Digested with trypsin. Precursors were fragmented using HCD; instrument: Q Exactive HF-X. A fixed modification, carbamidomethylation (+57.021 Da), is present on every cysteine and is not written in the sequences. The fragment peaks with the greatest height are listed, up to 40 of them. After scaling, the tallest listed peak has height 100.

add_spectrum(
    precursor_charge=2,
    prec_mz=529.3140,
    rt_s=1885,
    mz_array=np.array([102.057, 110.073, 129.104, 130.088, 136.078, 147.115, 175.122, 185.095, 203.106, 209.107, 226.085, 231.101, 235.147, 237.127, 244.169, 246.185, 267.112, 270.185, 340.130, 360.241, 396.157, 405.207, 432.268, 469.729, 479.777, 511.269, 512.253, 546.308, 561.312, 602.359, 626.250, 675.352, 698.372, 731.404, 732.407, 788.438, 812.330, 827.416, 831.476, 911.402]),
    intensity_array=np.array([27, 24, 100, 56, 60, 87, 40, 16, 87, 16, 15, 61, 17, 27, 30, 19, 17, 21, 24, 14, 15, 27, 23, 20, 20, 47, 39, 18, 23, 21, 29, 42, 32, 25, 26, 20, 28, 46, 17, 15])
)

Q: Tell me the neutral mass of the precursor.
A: 1056.613 Da, i.e. (m/z − 1.00728) × 2.

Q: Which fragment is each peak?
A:
a(2) 129.104
y(6) 675.352
y(1) 175.122
imm. E 102.057
b(3) 270.185
y(7) 788.438
y(9)++ 479.777
y(5) 546.308
y(3) 360.241

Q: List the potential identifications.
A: VGLIEADKGR
Confidence: high

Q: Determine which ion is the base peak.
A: That's a(2) at m/z 129.104, in other words the first 2 residues (VG), charge 1+, minus CO.

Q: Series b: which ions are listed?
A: b3.

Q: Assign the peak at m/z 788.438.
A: That peak, m/z 788.438, is y(7): the last 7 residues (IEADKGR), charge 1+.

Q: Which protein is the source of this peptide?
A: UPF0358 protein BTBSAS_30079 (ylaN, A0A1D2LHW6, Brochothrix thermosphacta), residues 62 to 71.